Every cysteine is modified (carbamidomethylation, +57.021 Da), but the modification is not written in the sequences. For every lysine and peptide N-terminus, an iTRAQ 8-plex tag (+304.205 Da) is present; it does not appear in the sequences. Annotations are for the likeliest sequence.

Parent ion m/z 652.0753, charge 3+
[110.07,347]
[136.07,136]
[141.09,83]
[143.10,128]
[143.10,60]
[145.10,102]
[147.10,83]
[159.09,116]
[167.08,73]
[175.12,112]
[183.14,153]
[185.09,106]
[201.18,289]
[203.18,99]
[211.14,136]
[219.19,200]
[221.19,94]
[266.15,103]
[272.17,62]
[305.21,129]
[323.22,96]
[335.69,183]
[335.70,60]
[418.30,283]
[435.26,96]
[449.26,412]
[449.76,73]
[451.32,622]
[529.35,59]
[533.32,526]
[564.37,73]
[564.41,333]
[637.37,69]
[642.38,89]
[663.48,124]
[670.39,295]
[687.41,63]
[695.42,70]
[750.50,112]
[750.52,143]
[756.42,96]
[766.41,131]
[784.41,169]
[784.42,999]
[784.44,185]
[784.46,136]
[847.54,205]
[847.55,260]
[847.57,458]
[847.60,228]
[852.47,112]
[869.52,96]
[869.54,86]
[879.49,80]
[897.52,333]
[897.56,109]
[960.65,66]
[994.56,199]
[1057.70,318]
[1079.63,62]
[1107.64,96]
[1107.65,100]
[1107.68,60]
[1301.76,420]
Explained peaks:
451.32: y_1
564.41: y_2
663.48: y_3
750.50: y_4
847.55: y_5
960.65: y_6
1057.70: y_7
529.35: y_7 2+
418.30: b_1
533.32: b_2
670.39: b_3
335.69: b_3 2+
784.42: b_4
897.52: b_5
449.26: b_5 2+
994.56: b_6
1107.65: b_7
766.41: b_4-H2O
879.49: b_5-H2O
637.37: b_9-H2O 2+
642.38: a_3
Match: IDHNLPLPSVLK
Match confidence: 99%
Modifications: only the fixed ones
Formula: C76[13C]14H152N22[15N]2O23
Monoisotopic mass: 1953.1873 Da
Precursor mass error: +8.6 ppm
Cleavages seen: 11 of 11
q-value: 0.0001

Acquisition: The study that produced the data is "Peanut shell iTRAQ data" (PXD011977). The sample was taken from Arachis hypogaea. Sample details: run type: fraction series; material: shell; extract: high-pH reversed-phase peptide fraction; itraq channels: mixed treatment conditions. The proteins were cleaved with trypsin. MS instrument: TripleTOF 5600.